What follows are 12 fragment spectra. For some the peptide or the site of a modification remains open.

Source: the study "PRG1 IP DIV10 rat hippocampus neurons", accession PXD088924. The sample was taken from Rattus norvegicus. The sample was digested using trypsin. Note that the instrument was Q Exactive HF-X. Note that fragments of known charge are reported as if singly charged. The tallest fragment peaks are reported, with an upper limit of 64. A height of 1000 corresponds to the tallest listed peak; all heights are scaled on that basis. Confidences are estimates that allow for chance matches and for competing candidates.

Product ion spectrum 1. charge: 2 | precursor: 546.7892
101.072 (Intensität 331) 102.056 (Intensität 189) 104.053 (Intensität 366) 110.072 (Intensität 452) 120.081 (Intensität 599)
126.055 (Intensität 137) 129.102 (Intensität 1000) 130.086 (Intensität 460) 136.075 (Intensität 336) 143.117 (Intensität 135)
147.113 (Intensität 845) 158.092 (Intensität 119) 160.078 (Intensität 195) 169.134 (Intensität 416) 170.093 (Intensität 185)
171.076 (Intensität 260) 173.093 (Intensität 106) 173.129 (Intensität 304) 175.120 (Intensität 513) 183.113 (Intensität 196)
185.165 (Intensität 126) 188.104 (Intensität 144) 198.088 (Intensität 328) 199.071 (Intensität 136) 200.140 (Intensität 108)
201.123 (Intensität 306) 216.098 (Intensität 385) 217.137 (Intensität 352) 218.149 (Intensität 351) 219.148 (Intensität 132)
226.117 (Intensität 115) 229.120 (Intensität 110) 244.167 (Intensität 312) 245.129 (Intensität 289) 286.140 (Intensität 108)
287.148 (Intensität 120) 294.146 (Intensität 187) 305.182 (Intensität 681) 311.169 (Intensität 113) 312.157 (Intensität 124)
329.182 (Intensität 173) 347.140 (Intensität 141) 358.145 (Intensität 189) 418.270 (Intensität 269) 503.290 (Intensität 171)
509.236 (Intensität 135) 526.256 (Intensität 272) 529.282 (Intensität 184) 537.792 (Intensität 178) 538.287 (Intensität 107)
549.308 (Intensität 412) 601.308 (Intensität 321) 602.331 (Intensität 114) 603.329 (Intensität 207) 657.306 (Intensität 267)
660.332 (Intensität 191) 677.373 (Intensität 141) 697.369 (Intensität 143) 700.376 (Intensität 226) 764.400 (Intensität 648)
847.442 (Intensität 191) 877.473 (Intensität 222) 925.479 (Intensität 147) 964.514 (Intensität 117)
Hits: {"QSLSQMLSAK": 0.99}
Observed mass: 1091.564 Da
Labelled peaks: 147.113: y_1+, 218.149: y_2+, 305.182: y_3+, 418.270: y_4+, 549.308: y_5+, 677.373: y_6+, 764.400: y_7+, 877.473: y_8+, 964.514: y_9+, 216.098: b_2+, 329.182: b_3+, 129.102: y_1-H2O+, 130.086: y_1-NH3+, 200.140: y_2-H2O+, 201.123: y_2-NH3+, 660.332: y_6-NH3+, 198.088: b_2-H2O+, 199.071: b_2-NH3+, 311.169: b_3-H2O+, 312.157: b_3-NH3+, 526.256: b_5-H2O+, 657.306: b_6-H2O+, 101.072: a_1+, 188.104: a_2+, 537.792: precursor-H2O++, 347.140: internal-SQM, 104.053: immonium M

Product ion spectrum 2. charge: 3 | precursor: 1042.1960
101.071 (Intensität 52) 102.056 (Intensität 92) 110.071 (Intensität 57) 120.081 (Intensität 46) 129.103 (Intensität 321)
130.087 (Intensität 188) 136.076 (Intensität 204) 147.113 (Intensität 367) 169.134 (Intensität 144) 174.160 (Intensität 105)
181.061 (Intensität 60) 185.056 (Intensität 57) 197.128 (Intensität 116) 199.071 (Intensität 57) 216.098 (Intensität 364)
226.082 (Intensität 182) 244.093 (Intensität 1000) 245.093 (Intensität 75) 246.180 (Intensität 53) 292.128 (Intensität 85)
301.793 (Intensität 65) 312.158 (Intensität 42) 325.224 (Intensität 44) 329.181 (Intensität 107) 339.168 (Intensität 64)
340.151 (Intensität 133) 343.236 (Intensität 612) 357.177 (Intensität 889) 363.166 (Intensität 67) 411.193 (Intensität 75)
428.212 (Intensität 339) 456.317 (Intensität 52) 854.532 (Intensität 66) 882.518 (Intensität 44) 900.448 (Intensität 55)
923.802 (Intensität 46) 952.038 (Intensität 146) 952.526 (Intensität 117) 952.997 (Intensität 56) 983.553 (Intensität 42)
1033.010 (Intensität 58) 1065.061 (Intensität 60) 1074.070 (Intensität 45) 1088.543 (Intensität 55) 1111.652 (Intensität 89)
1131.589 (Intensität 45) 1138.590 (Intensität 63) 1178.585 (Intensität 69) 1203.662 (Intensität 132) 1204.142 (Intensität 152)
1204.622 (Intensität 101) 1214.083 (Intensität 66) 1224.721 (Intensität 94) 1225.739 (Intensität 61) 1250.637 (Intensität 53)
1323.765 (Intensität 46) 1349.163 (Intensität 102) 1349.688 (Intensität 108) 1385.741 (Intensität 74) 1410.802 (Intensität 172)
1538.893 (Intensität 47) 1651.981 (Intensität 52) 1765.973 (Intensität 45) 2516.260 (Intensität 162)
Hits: {"NELAYQMEQDHNLQSVLQERELLPVK": 0.99}
Observed mass: 3123.566 Da
Labelled peaks: 147.113: y_1+, 246.180: y_2+, 343.236: y_3+, 456.317: y_4+, 854.532: y_7+, 1111.652: y_9+, 1224.721: y_10+, 1538.893: y_13+, 1651.981: y_14+, 952.038: y_16++, 1349.163: y_22++, 244.093: b_2+, 357.177: b_3+, 428.212: b_4+, 1214.083: b_20++, 129.103: y_1-H2O+, 130.087: y_1-NH3+, 325.224: y_3-H2O+, 1065.061: y_18-NH3++, 2516.260: y_21-H2O+, 226.082: b_2-H2O+, 339.168: b_3-H2O+, 340.151: b_3-NH3+, 411.193: b_4-NH3+, 216.098: a_2+, 329.181: a_3+, 169.134: internal-PV-CO, 197.128: internal-PV, 292.128: internal-YQ, 363.166: internal-AYQ, 101.071: immonium Q, 102.056: immonium E, 110.071: immonium H, 136.076: immonium Y

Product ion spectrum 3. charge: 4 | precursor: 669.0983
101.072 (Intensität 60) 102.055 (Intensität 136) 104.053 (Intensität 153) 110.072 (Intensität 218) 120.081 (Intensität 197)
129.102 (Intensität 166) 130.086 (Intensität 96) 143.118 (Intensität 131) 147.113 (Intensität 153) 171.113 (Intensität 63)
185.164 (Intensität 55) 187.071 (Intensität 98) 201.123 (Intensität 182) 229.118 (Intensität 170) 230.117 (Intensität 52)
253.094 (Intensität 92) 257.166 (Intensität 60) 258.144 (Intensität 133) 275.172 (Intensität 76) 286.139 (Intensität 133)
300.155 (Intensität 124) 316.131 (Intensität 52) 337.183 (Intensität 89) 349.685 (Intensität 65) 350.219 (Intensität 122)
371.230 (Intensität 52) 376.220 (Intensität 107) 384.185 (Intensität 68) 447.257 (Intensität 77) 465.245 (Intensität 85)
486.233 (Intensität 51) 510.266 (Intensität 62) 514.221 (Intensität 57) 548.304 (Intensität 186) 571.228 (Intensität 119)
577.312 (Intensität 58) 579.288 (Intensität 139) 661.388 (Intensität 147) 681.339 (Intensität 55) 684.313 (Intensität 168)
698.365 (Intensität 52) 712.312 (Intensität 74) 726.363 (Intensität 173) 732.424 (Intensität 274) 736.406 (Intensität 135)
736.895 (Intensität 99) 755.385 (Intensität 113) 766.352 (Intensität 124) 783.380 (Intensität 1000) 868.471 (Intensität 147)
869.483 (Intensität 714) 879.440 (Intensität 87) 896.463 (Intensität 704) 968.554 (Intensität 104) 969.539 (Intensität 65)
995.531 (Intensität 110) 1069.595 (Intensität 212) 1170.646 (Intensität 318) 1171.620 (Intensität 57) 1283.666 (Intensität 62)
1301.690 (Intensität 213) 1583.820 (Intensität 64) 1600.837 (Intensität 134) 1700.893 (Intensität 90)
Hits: {"VTHDKFGIVEALM[+15.9949]TM[+15.9949]VHAITATQK": 0.80, "VTH[+15.9949]DKFGIVEALM[+15.9949]TMVHAITATQK": 0.05}
Too few site-determining ions to place the modification firmly.
Observed mass: 2672.364 Da
Labelled peaks (best match): 147.113: y_1+, 275.172: y_2+, 376.220: y_3+, 447.257: y_4+, 548.304: y_5+, 661.388: y_6+, 732.424: y_7+, 869.483: y_8+, 968.554: y_9+, 698.365: y_19+++, 201.123: b_2+, 129.102: y_1-H2O+, 130.086: y_1-NH3+, 258.144: y_2-NH3+, 300.155: internal-VEA, 101.072: immonium Q, 102.055: immonium E, 104.053: immonium M, 110.072: immonium H, 120.081: immonium F

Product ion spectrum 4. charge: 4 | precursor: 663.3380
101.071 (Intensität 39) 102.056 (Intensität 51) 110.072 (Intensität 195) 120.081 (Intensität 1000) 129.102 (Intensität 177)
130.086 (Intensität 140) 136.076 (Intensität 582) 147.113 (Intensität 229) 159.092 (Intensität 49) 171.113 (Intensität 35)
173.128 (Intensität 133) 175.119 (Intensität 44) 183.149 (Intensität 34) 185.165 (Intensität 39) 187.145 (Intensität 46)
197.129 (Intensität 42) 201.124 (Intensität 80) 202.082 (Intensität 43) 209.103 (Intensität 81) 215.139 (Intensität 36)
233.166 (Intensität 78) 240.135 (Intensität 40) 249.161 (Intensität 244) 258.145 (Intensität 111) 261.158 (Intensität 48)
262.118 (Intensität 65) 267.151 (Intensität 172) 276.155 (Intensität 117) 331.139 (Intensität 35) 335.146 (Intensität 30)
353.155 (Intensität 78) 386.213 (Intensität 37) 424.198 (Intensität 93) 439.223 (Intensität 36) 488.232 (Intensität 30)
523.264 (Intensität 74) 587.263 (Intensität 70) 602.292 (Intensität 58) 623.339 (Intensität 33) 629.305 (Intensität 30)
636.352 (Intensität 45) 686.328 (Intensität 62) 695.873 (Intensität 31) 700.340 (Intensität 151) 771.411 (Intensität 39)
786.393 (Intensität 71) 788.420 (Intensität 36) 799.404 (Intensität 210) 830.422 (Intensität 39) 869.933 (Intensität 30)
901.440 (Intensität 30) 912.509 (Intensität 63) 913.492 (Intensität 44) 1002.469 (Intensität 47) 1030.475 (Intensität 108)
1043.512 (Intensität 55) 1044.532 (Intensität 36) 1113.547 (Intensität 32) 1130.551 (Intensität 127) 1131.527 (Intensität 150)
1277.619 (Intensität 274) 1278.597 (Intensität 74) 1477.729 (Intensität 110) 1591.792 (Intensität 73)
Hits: {"LYSQHAVIFNSLFSGLRDYYEK": 0.98}
Observed mass: 2649.323 Da
Labelled peaks: 147.113: y_1+, 276.155: y_2+, 439.223: y_3+, 602.292: y_4+, 1043.512: y_8+, 1130.551: y_9+, 1277.619: y_10+, 1477.729: y_12+, 1591.792: y_13+, 869.933: y_14++, 629.305: b_5+, 700.340: b_6+, 799.404: b_7+, 912.509: b_8+, 129.102: y_1-H2O+, 130.086: y_1-NH3+, 258.145: y_2-H2O+, 249.161: a_2+, 771.411: a_7+, 171.113: internal-AV, 173.128: internal-SL-CO, 201.124: internal-SL, 202.082: internal-NS, 209.103: internal-HA, 233.166: internal-IF-CO, 261.158: internal-IF, 262.118: internal-FN, 335.146: internal-SQH-H2O, 353.155: internal-SQH, 424.198: internal-SQHA, 101.071: immonium Q, 102.056: immonium E, 110.072: immonium H, 120.081: immonium F, 136.076: immonium Y

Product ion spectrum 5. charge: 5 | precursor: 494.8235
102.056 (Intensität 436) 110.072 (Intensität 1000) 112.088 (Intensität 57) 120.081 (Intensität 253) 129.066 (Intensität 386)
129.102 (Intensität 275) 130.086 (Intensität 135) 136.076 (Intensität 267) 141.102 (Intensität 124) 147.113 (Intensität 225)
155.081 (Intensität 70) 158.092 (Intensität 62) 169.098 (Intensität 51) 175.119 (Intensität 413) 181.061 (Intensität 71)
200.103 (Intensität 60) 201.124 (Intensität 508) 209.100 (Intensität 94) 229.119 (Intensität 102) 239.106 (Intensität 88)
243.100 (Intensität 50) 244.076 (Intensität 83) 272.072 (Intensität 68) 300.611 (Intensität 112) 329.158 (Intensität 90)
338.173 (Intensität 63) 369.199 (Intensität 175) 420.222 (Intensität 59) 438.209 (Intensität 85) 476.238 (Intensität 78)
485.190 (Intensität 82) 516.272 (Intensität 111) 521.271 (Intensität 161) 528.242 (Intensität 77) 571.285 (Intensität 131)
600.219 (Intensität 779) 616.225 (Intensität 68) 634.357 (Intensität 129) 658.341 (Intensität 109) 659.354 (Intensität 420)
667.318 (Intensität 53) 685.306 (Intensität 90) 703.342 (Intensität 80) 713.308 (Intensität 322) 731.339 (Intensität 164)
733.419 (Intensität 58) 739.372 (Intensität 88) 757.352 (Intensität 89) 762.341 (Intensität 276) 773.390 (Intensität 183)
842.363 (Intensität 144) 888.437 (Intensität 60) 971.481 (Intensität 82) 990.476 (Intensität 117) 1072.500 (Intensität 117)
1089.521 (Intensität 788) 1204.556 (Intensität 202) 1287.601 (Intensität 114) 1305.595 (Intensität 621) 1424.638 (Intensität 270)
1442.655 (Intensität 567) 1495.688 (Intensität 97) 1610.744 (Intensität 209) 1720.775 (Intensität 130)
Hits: {"EC[+57.0215]GRDLEPAHTDSRDQSFGHR": 0.90}
Observed mass: 2469.081 Da
Labelled peaks: 175.119: y_1+, 369.199: y_3+, 516.272: y_4+, 1089.521: y_9+, 1204.556: y_10+, 1305.595: y_11+, 1442.655: y_12+, 757.352: y_13++, 1610.744: y_14+, 158.092: y_1-NH3+, 1072.500: y_9-NH3+, 1424.638: y_12-H2O+, 1495.688: y_13-H2O+, 272.072: b_2-H2O+, 485.190: b_4-H2O+, 243.100: b_4-H2O++, 600.219: b_5-H2O+, 300.611: b_5-H2O++, 713.308: b_6-H2O+, 102.056: a_1+, 141.102: internal-PA-CO, 169.098: internal-PA, 201.124: internal-DL-CO, 229.119: internal-DL, 329.158: internal-GRD, 110.072: immonium H, 112.088: immonium R-NH3, 120.081: immonium F

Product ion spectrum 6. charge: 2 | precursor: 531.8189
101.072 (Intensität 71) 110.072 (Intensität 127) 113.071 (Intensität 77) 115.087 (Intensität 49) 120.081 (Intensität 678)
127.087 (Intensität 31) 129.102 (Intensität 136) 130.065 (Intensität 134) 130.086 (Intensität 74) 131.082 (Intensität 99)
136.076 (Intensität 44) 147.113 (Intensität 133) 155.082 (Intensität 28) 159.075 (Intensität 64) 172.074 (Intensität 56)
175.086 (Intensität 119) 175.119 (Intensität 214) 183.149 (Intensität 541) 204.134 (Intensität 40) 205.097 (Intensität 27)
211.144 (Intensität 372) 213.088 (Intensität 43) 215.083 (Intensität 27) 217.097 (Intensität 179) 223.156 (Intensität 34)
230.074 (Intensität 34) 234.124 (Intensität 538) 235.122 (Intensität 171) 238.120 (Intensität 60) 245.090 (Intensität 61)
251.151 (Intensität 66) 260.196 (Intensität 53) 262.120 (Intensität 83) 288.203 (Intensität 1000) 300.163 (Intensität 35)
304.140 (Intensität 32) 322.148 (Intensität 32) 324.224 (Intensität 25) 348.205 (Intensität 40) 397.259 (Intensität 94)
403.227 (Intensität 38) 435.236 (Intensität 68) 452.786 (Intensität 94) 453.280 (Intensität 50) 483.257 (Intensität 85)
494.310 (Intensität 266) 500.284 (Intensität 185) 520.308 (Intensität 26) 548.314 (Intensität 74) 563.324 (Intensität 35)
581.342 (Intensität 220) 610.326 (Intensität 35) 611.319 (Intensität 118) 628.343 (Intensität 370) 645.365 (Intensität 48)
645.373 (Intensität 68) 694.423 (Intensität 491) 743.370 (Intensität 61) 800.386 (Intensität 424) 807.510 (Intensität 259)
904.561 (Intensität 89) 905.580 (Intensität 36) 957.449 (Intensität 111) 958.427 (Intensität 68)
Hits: {"GTPLISPHIK": 0.99}
Observed mass: 1061.623 Da
Labelled peaks: 147.113: y_1+, 260.196: y_2+, 397.259: y_3+, 494.310: y_4+, 581.342: y_5+, 694.423: y_6+, 807.510: y_7+, 904.561: y_8+, 452.786: y_8++, 159.075: b_2+, 129.102: y_1-H2O+, 130.086: y_1-NH3+, 563.324: y_5-H2O+, 238.120: b_3-H2O+, 131.082: a_2+, 348.205: internal-PHI, 435.236: internal-ISPH, 645.373: internal-PLISPH, 110.072: immonium H

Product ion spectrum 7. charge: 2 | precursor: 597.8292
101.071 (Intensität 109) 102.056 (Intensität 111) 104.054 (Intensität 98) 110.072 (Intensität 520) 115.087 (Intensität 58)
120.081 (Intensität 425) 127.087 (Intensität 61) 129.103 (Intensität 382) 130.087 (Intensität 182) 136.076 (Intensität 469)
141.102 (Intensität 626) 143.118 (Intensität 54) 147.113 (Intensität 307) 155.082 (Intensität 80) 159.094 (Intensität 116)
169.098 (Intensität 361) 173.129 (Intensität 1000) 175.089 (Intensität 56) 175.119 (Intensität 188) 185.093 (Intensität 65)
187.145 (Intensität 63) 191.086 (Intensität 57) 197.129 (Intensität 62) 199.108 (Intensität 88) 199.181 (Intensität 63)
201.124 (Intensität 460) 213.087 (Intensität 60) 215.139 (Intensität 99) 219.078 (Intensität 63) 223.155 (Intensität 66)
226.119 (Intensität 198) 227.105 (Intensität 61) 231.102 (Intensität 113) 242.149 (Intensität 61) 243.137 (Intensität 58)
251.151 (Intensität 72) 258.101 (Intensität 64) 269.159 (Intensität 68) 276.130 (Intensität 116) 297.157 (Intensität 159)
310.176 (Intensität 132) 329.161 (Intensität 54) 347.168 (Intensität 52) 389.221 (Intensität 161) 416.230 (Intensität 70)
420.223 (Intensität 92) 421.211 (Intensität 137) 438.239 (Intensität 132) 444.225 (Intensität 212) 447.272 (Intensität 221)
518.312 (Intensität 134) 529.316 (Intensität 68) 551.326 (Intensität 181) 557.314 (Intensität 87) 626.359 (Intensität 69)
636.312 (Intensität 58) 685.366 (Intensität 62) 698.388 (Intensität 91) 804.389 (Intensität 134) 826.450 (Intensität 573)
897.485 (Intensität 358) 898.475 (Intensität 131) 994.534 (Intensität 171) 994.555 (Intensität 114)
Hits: {"SIPAGAFIQYK": 0.99}
Observed mass: 1193.644 Da
Labelled peaks: 147.113: y_1+, 310.176: y_2+, 438.239: y_3+, 551.326: y_4+, 698.388: y_5+, 826.450: y_7+, 897.485: y_8+, 994.534: y_9+, 201.124: b_2+, 129.103: y_1-H2O+, 130.087: y_1-NH3+, 420.223: y_3-H2O+, 421.211: y_3-NH3+, 173.129: a_2+, 141.102: internal-PA-CO, 169.098: internal-PA, 226.119: internal-PAG, 242.149: internal-IQ, 297.157: internal-PAGA, 389.221: internal-FIQ, 444.225: internal-PAGAF, 557.314: internal-PAGAFI, 101.071: immonium Q, 120.081: immonium F, 136.076: immonium Y

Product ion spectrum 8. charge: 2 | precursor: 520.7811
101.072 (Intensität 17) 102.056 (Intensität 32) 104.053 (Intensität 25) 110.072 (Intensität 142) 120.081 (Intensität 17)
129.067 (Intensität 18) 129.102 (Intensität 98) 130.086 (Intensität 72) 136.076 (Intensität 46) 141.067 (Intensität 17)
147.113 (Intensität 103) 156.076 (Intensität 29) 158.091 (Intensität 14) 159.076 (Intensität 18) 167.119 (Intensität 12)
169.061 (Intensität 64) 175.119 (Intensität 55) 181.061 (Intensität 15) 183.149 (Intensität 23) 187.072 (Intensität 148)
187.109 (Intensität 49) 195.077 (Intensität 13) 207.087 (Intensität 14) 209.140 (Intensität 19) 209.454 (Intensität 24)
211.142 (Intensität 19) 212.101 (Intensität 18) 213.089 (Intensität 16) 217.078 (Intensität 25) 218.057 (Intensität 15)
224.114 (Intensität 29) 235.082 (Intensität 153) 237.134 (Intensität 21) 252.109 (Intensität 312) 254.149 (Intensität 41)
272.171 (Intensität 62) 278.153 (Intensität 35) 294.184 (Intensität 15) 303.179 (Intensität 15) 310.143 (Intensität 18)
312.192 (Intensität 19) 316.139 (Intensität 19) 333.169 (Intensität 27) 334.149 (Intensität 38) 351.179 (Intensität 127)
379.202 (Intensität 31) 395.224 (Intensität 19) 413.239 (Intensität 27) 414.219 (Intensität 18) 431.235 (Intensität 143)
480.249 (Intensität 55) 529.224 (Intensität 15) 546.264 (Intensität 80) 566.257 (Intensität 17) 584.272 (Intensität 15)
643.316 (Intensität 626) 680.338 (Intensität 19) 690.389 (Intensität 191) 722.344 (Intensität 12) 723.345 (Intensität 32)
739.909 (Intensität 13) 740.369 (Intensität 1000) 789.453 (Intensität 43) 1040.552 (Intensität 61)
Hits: {"NHVPITTMK": 0.99}
Observed mass: 1039.548 Da
Labelled peaks: 147.113: y_1+, 278.153: y_2+, 379.202: y_3+, 480.249: y_4+, 690.389: y_6+, 789.453: y_7+, 252.109: b_2+, 351.179: b_3+, 129.102: y_1-H2O+, 130.086: y_1-NH3+, 235.082: b_2-NH3+, 333.169: b_3-H2O+, 334.149: b_3-NH3+, 224.114: a_2+, 1040.552: precursor+, 294.184: internal-PIT-H2O, 312.192: internal-PIT, 413.239: internal-PITT, 104.053: immonium M, 110.072: immonium H

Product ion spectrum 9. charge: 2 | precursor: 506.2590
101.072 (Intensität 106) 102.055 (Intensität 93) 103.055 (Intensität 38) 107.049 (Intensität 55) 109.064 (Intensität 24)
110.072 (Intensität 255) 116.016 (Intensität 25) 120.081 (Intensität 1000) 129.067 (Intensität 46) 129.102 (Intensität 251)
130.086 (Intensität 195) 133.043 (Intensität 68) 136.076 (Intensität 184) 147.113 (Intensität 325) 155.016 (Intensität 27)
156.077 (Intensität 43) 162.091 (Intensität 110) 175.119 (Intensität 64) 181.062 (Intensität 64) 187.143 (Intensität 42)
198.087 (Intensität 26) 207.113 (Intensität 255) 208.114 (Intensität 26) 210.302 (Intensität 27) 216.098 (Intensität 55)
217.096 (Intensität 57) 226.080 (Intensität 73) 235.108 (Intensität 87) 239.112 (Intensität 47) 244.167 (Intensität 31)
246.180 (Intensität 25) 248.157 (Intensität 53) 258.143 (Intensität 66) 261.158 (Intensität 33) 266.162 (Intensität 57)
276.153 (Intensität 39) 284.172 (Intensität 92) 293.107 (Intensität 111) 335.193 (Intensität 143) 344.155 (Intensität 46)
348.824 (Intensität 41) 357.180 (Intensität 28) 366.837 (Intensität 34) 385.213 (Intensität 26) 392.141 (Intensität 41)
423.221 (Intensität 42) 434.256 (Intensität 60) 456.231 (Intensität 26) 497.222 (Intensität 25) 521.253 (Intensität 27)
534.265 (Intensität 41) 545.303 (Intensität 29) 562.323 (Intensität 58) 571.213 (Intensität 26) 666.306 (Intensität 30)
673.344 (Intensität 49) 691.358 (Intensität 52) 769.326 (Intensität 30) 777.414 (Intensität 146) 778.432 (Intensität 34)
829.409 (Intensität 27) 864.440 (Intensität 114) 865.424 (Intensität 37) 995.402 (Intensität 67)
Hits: {"FSSQQVSTK": 0.99}
Observed mass: 1010.503 Da
Labelled peaks: 147.113: y_1+, 248.157: y_2+, 335.193: y_3+, 434.256: y_4+, 562.323: y_5+, 777.414: y_7+, 864.440: y_8+, 235.108: b_2+, 129.102: y_1-H2O+, 130.086: y_1-NH3+, 545.303: y_5-NH3+, 673.344: y_6-NH3+, 217.096: b_2-H2O+, 207.113: a_2+, 198.087: internal-SQ-H2O, 216.098: internal-SQ, 344.155: internal-SQQ, 101.072: immonium Q, 120.081: immonium F

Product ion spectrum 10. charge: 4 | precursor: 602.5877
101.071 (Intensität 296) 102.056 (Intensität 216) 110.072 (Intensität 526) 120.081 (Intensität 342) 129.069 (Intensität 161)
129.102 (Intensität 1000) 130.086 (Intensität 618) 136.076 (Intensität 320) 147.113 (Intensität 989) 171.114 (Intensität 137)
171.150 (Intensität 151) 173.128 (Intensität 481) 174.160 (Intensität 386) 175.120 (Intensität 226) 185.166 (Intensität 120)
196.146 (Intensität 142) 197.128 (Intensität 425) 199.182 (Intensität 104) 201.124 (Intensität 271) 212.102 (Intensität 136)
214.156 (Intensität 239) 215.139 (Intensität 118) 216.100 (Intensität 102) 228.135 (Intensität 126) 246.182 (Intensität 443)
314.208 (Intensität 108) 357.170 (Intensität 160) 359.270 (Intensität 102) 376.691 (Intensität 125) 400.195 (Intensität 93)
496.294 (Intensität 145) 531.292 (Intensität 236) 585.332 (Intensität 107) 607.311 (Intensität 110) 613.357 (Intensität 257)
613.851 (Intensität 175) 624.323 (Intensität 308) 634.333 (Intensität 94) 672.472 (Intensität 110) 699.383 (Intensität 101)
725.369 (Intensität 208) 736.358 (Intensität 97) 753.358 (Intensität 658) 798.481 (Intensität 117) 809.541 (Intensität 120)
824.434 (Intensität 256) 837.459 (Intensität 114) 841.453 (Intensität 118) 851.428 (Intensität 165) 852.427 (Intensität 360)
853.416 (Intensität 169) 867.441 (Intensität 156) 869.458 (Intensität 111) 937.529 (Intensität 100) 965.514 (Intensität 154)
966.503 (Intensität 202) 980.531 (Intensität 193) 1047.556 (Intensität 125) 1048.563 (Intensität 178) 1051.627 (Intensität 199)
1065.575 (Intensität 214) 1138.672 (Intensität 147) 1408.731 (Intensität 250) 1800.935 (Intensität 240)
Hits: {"QLENREVLTVSSGGQHTVLLVK": 0.90}
Observed mass: 2406.322 Da
Labelled peaks: 147.113: y_1+, 246.182: y_2+, 359.270: y_3+, 672.472: y_6+, 809.541: y_7+, 1051.627: y_10+, 1138.672: y_11+, 613.357: y_12++, 869.458: b_7+, 129.102: y_1-H2O+, 130.086: y_1-NH3+, 624.323: b_5-NH3+, 753.358: b_6-NH3+, 376.691: b_6-H2O++, 852.427: b_7-NH3+, 965.514: b_8-NH3+, 1065.575: b_9-H2O+, 101.071: a_1+, 214.156: a_2+, 314.208: internal-VLT, 400.195: internal-ENR, 102.056: immonium E, 110.072: immonium H

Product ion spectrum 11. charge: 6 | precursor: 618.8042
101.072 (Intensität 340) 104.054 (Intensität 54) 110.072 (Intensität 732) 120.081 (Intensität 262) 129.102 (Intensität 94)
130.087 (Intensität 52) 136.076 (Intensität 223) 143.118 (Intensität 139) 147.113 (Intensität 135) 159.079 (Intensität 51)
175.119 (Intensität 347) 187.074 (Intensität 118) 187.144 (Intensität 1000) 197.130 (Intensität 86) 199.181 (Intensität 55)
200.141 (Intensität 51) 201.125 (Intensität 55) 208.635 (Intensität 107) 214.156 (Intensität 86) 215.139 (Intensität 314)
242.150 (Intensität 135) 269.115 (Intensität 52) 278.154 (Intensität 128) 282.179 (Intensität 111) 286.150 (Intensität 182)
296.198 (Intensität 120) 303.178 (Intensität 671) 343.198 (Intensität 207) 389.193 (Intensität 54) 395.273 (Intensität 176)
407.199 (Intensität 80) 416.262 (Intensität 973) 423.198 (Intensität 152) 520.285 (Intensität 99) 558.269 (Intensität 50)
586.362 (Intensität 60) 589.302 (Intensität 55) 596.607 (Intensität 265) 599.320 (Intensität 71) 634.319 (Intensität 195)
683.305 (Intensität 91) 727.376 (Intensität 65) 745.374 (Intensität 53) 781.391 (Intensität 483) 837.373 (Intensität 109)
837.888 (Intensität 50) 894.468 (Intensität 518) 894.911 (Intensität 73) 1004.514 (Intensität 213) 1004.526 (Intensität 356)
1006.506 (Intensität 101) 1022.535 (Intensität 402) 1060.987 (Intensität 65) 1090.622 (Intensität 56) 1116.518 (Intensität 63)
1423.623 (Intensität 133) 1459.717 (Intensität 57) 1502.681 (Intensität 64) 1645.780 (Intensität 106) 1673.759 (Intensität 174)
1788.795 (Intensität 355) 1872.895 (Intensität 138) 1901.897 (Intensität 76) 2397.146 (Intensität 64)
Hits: {"DAVHYGGWEHRDIHNIYGLYVHMATADGLIQR": 0.90}
Observed mass: 3706.782 Da
Labelled peaks: 175.119: y_1+, 303.178: y_2+, 416.262: y_3+, 208.635: y_3++, 586.362: y_5+, 187.074: b_2+, 423.198: b_4+, 1423.623: b_12+, 1673.759: b_14+, 837.373: b_14++, 596.607: b_15+++, 1060.987: b_18++, 286.150: y_2-NH3+, 159.079: a_2+, 101.072: immonium Q, 104.054: immonium M, 110.072: immonium H, 136.076: immonium Y

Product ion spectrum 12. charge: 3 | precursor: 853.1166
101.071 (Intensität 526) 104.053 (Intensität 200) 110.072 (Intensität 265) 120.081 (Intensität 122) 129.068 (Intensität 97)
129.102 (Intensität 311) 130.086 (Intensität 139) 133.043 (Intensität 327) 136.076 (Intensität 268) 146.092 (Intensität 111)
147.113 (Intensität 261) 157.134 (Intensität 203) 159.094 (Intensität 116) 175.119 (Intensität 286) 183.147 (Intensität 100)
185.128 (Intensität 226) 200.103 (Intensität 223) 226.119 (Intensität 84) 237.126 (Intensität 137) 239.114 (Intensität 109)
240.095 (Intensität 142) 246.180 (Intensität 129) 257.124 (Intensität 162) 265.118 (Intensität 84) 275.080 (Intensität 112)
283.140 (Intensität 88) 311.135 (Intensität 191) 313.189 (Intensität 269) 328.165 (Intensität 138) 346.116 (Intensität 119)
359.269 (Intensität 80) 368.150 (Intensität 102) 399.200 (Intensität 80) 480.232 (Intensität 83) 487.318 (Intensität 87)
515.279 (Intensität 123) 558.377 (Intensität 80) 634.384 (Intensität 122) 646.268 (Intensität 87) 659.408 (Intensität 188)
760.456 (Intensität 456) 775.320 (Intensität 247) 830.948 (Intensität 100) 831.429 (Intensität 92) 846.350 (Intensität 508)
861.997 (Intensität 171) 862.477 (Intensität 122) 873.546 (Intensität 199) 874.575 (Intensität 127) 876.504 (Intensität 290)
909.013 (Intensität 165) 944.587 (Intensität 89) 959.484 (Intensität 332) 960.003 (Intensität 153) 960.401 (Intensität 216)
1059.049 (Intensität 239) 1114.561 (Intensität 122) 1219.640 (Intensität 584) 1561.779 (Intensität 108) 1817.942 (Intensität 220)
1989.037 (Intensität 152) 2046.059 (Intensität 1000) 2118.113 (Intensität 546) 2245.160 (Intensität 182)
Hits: {"LAQQAGATGVVNIDEVDLEGRFVR": 0.90}
Observed mass: 2556.328 Da
Labelled peaks: 175.119: y_1+, 634.384: y_5+, 876.504: y_7+, 1219.640: y_10+, 1561.779: y_13+, 1989.037: y_18+, 2046.059: y_19+, 1059.049: y_20++, 2245.160: y_21+, 185.128: b_2+, 313.189: b_3+, 1114.561: y_21-NH3++, 157.134: a_2+, 200.103: internal-AGA, 257.124: internal-QAG, 399.200: internal-AQQA, 101.071: immonium Q, 120.081: immonium F